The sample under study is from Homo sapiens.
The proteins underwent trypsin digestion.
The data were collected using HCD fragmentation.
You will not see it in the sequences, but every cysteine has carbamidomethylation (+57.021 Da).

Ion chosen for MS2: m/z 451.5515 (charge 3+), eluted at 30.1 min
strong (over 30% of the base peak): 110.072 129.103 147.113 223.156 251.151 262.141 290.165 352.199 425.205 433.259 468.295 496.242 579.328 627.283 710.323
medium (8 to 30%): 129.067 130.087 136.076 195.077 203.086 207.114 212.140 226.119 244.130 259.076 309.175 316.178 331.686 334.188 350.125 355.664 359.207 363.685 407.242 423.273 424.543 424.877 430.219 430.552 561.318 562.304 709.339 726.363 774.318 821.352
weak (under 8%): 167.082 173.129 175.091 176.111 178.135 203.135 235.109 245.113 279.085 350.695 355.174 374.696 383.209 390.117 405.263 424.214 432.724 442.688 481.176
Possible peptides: {"HLTVQM(ox)MAYDK": "99%"}
Mods: oxidation on M6; Chemical formula: C58H93N15O18S2; Calculated monoisotopic mass: 1351.6264 Da; Precursor error: +4.6 ppm; Matched intensity: 78%; Backbone bonds with an ion: 8 of 10; Protein: Voltage-dependent L-type calcium channel subunit beta-3 (CACNB3, P54284); Protein positions: 314-324; Organism: Homo sapiens
Assigned peaks:
- 110.072: immonium H
- 129.103: y(1)-H2O
- 130.087: y(1)-NH3
- 136.076: immonium Y
- 147.113: y(1)
- 175.091: MA-CO internal
- 203.086: MA internal
- 207.114: AY-CO internal
- 223.156: a(2)
- 235.109: AY internal
- 244.130: y(2)-H2O
- 245.113: y(2)-NH3
- 251.151: b(2)
- 262.141: y(2)
- 279.085: M(ox)M internal
- 290.165: b(5)(2+)
- 334.188: b(3)-H2O
- 352.199: b(3)
- 355.174: b(6)-NH3(2+)
- 363.685: b(6)(2+)
- 425.205: y(3)
- 430.219: precursor-CH4SO(3+)
- 430.552: precursor-CH4SO(3+)+i
- 433.259: b(4)-H2O
- 442.688: y(7)-H2O(2+)
- 481.176: MAYD internal
- 496.242: y(4)
- 561.318: b(5)-H2O
- 562.304: b(5)-NH3
- 579.328: b(5)
- 627.283: y(5)
- 709.339: b(6)-NH3
- 710.323: y(6)-CH4SO
- 726.363: b(6)
- 774.318: y(6)